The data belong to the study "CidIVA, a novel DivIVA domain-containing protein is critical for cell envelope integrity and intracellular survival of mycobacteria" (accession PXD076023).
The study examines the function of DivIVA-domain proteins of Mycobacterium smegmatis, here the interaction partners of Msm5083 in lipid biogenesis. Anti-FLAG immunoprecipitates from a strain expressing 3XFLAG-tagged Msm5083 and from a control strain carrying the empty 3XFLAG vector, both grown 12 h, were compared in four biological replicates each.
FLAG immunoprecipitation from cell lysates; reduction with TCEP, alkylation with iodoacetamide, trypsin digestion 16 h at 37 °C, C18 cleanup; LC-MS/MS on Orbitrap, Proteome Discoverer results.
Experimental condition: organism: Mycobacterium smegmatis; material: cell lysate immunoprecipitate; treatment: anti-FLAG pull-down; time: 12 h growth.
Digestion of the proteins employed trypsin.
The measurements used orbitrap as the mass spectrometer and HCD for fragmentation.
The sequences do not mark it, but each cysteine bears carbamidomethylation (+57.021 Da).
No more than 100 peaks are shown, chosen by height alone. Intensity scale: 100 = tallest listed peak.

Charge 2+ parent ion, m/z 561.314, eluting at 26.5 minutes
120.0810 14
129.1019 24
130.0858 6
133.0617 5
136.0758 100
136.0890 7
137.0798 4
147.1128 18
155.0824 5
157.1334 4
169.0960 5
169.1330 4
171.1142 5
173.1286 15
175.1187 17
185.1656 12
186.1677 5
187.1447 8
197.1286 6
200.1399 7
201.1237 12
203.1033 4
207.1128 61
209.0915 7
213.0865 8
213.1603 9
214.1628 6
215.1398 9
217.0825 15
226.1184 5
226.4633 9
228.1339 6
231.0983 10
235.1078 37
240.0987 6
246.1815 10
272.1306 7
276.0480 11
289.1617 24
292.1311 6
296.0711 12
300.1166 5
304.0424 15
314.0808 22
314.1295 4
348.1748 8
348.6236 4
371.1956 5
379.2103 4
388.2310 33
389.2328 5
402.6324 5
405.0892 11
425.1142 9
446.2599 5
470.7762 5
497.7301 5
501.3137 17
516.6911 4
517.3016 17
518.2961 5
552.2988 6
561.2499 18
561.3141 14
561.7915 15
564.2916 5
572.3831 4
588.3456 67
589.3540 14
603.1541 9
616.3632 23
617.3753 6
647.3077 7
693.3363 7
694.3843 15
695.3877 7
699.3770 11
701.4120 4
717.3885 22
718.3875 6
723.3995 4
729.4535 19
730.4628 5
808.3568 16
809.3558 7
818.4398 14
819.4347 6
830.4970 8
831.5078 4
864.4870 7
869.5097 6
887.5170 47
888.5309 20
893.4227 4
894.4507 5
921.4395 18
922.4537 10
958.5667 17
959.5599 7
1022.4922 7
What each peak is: {"147.1128": "y1+ +K", "246.1815": "y2+ +V", "446.2599": "y4+ +AE", "517.3016": "y5+ +A", "616.3632": "y6+ +V", "729.4535": "y7+ +L", "830.4970": "y8+ +T", "887.5170": "y9+ +G", "958.5667": "y10+ +A", "235.1078": "b2+ +YA", "292.1311": "b3+ +G", "129.1019": "y1-H2O+", "130.0858": "y1-NH3+", "869.5097": "y9-H2O+", "470.7762": "y10-H2O++", "207.1128": "a2+", "552.2988": "precursor-H2O++", "561.3141": "precursor++", "371.1956": "int(VAAE)", "136.0758": "immonium Y", "137.0798": "immonium Y M+1", "730.4628": "y7+ M+1", "831.5078": "y8+ M+1"}
Hits:
1. YAGTLVAAEVK - very strong, 99%
Mods: none | Chemical formula: C51H84N12O16 | Monoisotopic mass: 1120.6128 Da | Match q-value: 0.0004 | Stretches of unproven order: A8-E9